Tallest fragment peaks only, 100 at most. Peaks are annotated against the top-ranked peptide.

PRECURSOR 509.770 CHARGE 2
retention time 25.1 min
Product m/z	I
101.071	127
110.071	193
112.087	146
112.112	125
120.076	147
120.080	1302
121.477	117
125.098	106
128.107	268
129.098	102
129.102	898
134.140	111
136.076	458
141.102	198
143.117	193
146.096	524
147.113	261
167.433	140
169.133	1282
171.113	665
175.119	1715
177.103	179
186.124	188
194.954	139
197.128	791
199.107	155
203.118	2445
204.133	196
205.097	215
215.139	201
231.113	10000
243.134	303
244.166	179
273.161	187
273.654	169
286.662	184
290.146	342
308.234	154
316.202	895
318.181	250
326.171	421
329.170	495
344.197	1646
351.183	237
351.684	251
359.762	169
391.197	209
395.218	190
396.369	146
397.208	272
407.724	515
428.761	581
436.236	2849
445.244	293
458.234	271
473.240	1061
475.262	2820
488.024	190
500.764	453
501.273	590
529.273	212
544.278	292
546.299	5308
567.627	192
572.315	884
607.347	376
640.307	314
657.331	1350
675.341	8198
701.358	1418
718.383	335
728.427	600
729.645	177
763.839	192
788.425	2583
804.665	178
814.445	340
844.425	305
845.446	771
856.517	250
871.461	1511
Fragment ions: no assignments
Leading candidate: not identified
Observed mass: 1017.525 Da

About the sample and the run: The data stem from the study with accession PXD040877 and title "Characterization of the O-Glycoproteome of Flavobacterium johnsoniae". Derived from Flavobacterium johnsoniae UW101. Sample conditions: strain: UW101; extract: SDS-PAGE gel bands, trypsin digest. Peptides were generated by digestion with trypsin. Instrument: Orbitrap Fusion Lumos.